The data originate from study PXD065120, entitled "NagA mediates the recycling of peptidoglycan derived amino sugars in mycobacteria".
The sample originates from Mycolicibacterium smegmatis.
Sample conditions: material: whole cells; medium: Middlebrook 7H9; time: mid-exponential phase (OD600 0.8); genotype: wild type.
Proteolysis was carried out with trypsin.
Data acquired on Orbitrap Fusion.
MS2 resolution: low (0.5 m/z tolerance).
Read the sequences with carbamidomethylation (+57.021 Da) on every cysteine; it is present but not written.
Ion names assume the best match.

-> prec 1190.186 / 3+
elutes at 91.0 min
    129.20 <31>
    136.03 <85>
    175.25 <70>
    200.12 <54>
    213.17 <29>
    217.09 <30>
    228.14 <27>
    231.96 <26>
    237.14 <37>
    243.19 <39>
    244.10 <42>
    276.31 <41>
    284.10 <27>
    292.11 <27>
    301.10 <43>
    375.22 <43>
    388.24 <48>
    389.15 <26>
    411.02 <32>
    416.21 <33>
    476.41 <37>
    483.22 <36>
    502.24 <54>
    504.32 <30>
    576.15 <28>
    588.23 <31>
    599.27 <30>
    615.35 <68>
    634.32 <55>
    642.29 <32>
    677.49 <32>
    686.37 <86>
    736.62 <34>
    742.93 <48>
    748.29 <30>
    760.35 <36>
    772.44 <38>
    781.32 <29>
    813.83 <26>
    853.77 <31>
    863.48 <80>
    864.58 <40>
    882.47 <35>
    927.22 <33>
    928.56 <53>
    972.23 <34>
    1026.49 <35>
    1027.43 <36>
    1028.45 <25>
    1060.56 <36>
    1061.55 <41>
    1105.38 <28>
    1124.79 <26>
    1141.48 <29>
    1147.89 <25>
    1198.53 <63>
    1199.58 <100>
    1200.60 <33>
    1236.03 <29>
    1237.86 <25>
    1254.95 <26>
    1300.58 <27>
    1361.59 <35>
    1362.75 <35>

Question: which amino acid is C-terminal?
Arginine, i.e. R.

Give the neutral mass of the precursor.
3567.536 Da. Working: subtract the proton mass 1.00728 from the m/z, then multiply by 3.

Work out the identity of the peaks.
b13++ 686.37, imm. Y 136.03, y8 863.48, y1 175.25, y11 1198.53, y6 634.32, b3 301.10, y3 375.22, b2 244.10, y2 276.31, y8 13C 864.58, y4 476.41, y9 1026.49, y12 1361.59, y12 13C 1362.75, y14++ 781.32, y10 1141.48, b3-NH3 284.10, b12 1300.58

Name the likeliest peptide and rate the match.
NEGVDSTHSPEFAMLETYQAYGDYNDSATVTR (almost certain)

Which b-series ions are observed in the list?
b2, b3, b12 and b13.

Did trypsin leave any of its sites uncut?
Zero.

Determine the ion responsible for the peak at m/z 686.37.
The ion observed at m/z 686.37 is b13++. It represents the first 13 residues (NEGVDSTHSPEFA), charge 2+.